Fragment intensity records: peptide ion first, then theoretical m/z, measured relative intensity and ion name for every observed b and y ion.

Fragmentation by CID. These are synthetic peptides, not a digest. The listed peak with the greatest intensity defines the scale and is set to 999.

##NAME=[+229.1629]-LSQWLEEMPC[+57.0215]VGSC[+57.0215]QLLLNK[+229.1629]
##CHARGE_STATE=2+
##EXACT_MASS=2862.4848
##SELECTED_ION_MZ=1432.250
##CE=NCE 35
{430.286, 11} b2,{490.319, 65} y2,{558.345, 87} b3,{603.403, 87} y3,{716.487, 163} y4,{744.424, 185} b4,
{829.571, 87} y5,{857.508, 163} b5,{874.957, 22} y13^2+,{939.478, 22} y14^2+,{957.629, 43} y6,{986.551, 271} b6,
{1060.541, 11} y16^2+,{1115.593, 847} b7,{1117.660, 98} y7,{1153.581, 33} y17^2+,{1204.692, 87} y8,{1246.634, 825} b8,
{1261.126, 54} y19^2+,{1261.714, 348} y9,{1343.687, 76} b9,{1360.782, 87} y10,{1503.717, 76} b10,{1520.813, 54} y11,
{1602.786, 130} b11,{1617.865, 999} y12,{1659.807, 43} b12,{1746.839, 22} b13,{1748.906, 250} y13,{1877.948, 98} y14

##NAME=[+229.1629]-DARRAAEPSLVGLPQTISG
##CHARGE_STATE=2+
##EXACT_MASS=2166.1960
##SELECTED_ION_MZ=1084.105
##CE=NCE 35
{345.197, 10} b1,{592.323, 10} b9^2+,{602.314, 70} y6,{726.910, 20} b12^2+,{783.452, 20} b13^2+,{870.511, 20} b6,
{871.488, 10} y9,{876.492, 20} y17^2+,{896.007, 30} b15^2+,{912.010, 999} y18^2+,{946.531, 10} b16^2+,{999.553, 60} b7,
{1003.073, 20} b17^2+,{1046.589, 20} b18^2+,{1168.657, 60} y12,{1565.896, 10} b13,{1595.875, 10} y16

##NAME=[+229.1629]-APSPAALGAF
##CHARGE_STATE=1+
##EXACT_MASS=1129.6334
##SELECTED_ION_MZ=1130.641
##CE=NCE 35
{398.260, 20} b2,{407.229, 10} y4,{478.266, 10} y5,{485.292, 210} b3,{646.356, 280} y7,{653.382, 380} b5,
{724.419, 819} b6,{733.388, 20} y8,{830.441, 679} y9,{837.503, 919} b7,{894.525, 539} b8,{965.562, 999} b9

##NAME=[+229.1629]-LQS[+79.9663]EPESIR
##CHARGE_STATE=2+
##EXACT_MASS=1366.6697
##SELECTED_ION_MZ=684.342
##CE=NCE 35
{288.203, 40} y2,{343.254, 150} b1,{375.235, 330} y3,{471.313, 190} b2,{504.278, 10} y4,{513.219, 20} y8^2+,
{601.330, 999} y5,{638.311, 80} b3,{730.373, 599} y6,{767.354, 140} b4,{897.371, 60} y7,{993.449, 140} b6,
{1025.430, 20} y8,{1080.481, 20} b7,{1193.565, 30} b8

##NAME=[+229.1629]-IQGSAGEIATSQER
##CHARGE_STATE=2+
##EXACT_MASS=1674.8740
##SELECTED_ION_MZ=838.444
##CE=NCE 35
{304.162, 20} y2,{343.254, 509} b1,{432.220, 30} y3,{467.235, 20} y8^2+,{471.313, 509} b2,{495.746, 10} y9^2+,
{519.252, 140} y4,{528.334, 220} b3,{603.291, 80} y12^2+,{615.366, 280} b4,{620.300, 210} y5,{686.403, 270} b5,
{691.337, 310} y6,{743.425, 130} b6,{804.421, 619} y7,{872.468, 849} b7,{933.464, 90} y8,{985.552, 509} b8,
{990.485, 390} y9,{1056.589, 519} b9,{1061.522, 310} y10,{1148.554, 240} y11,{1157.636, 280} b10,{1205.576, 789} y12,
{1244.668, 70} b11,{1333.634, 999} y13,{1372.727, 60} b12,{1501.770, 450} b13

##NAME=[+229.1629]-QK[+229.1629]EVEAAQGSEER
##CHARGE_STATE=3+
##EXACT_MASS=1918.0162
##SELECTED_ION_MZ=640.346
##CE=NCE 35
{304.162, 629} y2,{358.229, 210} b1,{422.768, 649} b3^2+,{424.199, 10} y8^2+,{433.204, 20} y3,{472.302, 450} b4^2+,
{488.720, 10} y9^2+,{520.236, 50} y4,{536.824, 869} b5^2+,{572.342, 679} b6^2+,{577.258, 240} y5,{602.776, 30} y11^2+,
{607.861, 999} b7^2+,{671.890, 639} b8^2+,{700.401, 260} b9^2+,{705.316, 120} y6,{715.487, 20} b2,{743.917, 380} b10^2+,
{776.353, 200} y7,{781.405, 250} y12^2+,{808.438, 729} b11^2+,{844.529, 40} b3,{847.390, 380} y8,{872.960, 789} b12^2+,
{943.598, 40} b4,{976.433, 220} y9,{1072.640, 40} b5,{1075.501, 150} y10,{1143.677, 40} b6,{1204.544, 50} y11,
{1214.714, 60} b7

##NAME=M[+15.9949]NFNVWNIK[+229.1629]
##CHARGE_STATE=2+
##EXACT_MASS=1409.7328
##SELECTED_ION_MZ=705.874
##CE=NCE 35
{262.086, 60} b2,{376.276, 679} y1,{409.154, 130} b3,{444.779, 10} y5^2+,{489.360, 240} y2,{523.197, 110} b4,
{575.335, 50} y7^2+,{603.403, 450} y3,{622.265, 549} b5,{632.356, 20} y8^2+,{789.482, 999} y4,{808.345, 130} b6,
{888.550, 210} y5,{922.388, 60} b7,{1002.593, 270} y6,{1035.472, 270} b8,{1149.662, 60} y7

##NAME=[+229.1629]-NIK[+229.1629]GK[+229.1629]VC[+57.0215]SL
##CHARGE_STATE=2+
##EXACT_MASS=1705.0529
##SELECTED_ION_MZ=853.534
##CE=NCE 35
{344.213, 190} b1,{457.297, 110} b2,{614.921, 999} b5^2+,{625.389, 170} y7^2+,{664.455, 929} b6^2+,{681.931, 300} y8^2+,
{744.470, 609} b7^2+,{787.986, 719} b8^2+,{814.555, 500} b3,{835.491, 150} y5,{871.577, 90} b4,{892.512, 509} y6,
{1228.834, 50} b5,{1249.770, 310} y7,{1327.903, 30} b6,{1362.854, 150} y8

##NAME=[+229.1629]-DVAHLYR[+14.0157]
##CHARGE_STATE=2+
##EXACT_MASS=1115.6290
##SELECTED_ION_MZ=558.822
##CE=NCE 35
{189.135, 519} y1,{301.674, 100} y4^2+,{326.684, 999} b4^2+,{337.193, 20} y5^2+,{345.197, 529} b1,{352.198, 60} y2,
{383.226, 779} b5^2+,{386.727, 120} y6^2+,{444.266, 280} b2,{465.282, 509} y3,{515.303, 599} b3,{602.341, 200} y4,
{652.362, 609} b4,{673.378, 290} y5,{765.446, 450} b5,{772.446, 490} y6,{928.509, 599} b6